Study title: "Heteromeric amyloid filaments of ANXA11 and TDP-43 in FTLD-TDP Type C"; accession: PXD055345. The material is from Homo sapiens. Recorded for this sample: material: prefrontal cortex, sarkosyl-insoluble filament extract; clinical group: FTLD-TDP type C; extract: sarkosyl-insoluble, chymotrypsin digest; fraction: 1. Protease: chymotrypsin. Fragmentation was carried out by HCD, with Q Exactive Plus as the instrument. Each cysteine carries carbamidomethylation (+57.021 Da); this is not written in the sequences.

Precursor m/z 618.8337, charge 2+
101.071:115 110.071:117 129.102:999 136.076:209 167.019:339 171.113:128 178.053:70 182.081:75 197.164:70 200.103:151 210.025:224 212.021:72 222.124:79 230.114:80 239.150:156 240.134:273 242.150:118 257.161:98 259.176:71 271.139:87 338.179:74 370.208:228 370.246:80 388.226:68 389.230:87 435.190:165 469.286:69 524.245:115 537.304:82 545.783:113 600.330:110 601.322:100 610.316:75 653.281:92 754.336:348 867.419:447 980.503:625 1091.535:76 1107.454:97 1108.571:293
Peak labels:
* 182.081 = y1 +Y
* 338.179 = y2 +R
* 524.245 = y4 +GE
* 653.281 = y5 +E
* 754.336 = y6 +T
* 867.419 = y7 +L
* 980.503 = y8 +I
* 1108.571 = y9 +Q
* 257.161 = b2 +KQ
* 370.246 = b3 +I
* 1091.535 = y9-NH3
* 545.783 = y9-H2O 2+
* 239.150 = b2-H2O
* 240.134 = b2-NH3
* 610.316 = p-NH3 2+
* 242.150 = internal-QI
* 101.071 = imm Q
* 136.076 = imm Y
Best candidate: KQILTEGERY
How sure: 99%
Theoretical neutral mass: 1235.6510 Da
Mass error: +1.5 ppm
Explained intensity: 49%
Bond coverage: 8 of 9
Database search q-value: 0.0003
Species: Homo sapiens
Stretches of unproven order: G7-E8